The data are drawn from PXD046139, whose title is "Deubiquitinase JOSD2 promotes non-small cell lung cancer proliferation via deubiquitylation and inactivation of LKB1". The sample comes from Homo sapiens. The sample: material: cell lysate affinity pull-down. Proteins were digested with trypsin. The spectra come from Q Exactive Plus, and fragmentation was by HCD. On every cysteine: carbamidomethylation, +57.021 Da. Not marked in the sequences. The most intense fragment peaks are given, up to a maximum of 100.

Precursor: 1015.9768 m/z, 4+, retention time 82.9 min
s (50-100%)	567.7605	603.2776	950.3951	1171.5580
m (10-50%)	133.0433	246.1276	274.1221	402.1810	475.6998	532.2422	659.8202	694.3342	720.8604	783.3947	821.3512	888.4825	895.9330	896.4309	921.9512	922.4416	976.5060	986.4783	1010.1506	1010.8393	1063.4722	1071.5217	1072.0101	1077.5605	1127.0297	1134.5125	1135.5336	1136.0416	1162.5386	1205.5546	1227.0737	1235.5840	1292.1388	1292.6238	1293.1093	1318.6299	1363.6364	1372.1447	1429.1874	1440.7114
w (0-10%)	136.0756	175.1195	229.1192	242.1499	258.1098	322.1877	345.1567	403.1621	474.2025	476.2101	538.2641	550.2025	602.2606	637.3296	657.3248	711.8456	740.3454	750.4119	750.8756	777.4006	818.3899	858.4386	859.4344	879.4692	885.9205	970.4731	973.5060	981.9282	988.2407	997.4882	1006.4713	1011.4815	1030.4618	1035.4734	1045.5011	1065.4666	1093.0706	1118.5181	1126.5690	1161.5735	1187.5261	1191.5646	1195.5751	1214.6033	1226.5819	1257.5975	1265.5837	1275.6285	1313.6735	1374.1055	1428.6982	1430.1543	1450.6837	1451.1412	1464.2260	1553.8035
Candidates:
* CPYETAVELAALCLQAELGECELPEHTPELVSEFR, probability 95%
* PCYETAVELAALCLQAELGECELPEHTPELVSEFR, probability 5%
Formula: C176H274N44O60S3
Error: -3.0 ppm
Explained intensity: 53%
Cleavages seen: 25 of 34
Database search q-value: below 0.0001
Order not shown by the fragments: C1-E4, T5-V7, L18-G19, C21-E22, P24-E25, S32-E33
Assignments under the best match:
y1 175.1195
y2 322.1877
y4 538.2641
y5 637.3296
y6 750.4119
y7 879.4692
y8 976.5060
y9 1077.5605
y10 1214.6033
y12 1440.7114
y12 2+ 720.8604
y13 1553.8035
y13 2+ 777.4006
y15 2+ 921.9512
y16 2+ 986.4783
y18 2+ 1071.5217
y19 2+ 1136.0416
y20 2+ 1171.5580
y21 2+ 1235.5840
y22 2+ 1292.1388
y23 2+ 1372.1447
y24 2+ 1428.6982
y25 2+ 1464.2260
b4 550.2025
b7 821.3512
b8 950.3951
b9 1063.4722
b10 1134.5125
b11 1205.5546
b12 1318.6299
y12-H2O 2+ 711.8456
y17-NH3 2+ 1006.4713
y19-H2O 2+ 1127.0297
y20-H2O 2+ 1162.5386
y21-H2O 2+ 1226.5819
y21-NH3 2+ 1227.0737
y23-NH3 2+ 1363.6364
b11-H2O 1187.5261
a1 133.0433
p-H2O 4+ 1011.4815
VE internal 229.1192
LQ internal 242.1499
LC-CO internal 246.1276
LC internal 274.1221
CLQ internal 402.1810
imm Y 136.0756